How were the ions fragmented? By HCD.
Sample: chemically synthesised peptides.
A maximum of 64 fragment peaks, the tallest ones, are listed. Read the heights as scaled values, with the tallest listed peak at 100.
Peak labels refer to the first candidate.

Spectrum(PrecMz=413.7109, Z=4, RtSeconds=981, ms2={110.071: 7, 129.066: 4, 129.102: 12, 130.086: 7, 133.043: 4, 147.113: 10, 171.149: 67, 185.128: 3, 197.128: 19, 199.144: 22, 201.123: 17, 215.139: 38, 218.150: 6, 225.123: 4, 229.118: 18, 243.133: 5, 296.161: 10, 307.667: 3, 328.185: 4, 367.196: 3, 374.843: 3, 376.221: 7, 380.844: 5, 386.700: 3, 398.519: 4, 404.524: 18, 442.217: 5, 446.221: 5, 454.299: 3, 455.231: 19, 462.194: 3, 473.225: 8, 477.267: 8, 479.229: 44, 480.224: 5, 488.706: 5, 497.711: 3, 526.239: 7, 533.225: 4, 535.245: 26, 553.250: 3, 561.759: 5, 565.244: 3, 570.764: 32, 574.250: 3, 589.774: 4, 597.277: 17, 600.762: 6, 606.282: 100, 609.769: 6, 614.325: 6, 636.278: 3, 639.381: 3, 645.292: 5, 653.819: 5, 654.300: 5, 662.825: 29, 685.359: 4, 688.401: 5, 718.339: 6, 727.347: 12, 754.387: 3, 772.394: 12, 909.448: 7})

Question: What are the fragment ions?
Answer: 147.113 = y1 +K, 218.150 = y2 +A, 376.221 = y4 +SA, 477.267 = y5 +T, 614.325 = y6 +H, 307.667 = y6^2, 685.359 = y7 +A, 772.394 = y8 +S, 386.700 = y8^2, 909.448 = y9 +H, 455.231 = y9^2, 535.245 = y10^2 +C[+57.0215], 570.764 = y11^2 +A, 380.844 = y11^3, 606.282 = y12^2 +A, 404.524 = y12^3, 662.825 = y13^2 +I, 442.217 = y13^3, 727.347 = y14^2 +E, 199.144 = b2 +VV, 328.185 = b3 +E, 129.102 = y1-H2O, 130.086 = y1-NH3, 201.123 = y2-NH3, 754.387 = y8-H2O, 446.221 = y9-H2O^2, 526.239 = y10-H2O^2, 561.759 = y11-H2O^2, 597.277 = y12-H2O^2, 653.819 = y13-H2O^2, 718.339 = y14-H2O^2, 171.149 = a2, 185.128 = int. IA, 215.139 = int. EI-CO, 225.123 = int. EI-H2O, 229.118 = int. VE, 243.133 = int. EI, 110.071 = Imm-H, 133.043 = Imm-C(cam)

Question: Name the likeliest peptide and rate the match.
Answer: VVEIAAC[+57.0215]HSAHTSAAK [confident, 99%]

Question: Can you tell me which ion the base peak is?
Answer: The peak at m/z 606.282 belongs to y12^2, i.e. the last 12 residues (AACHSAHTSAAK), charge 2+.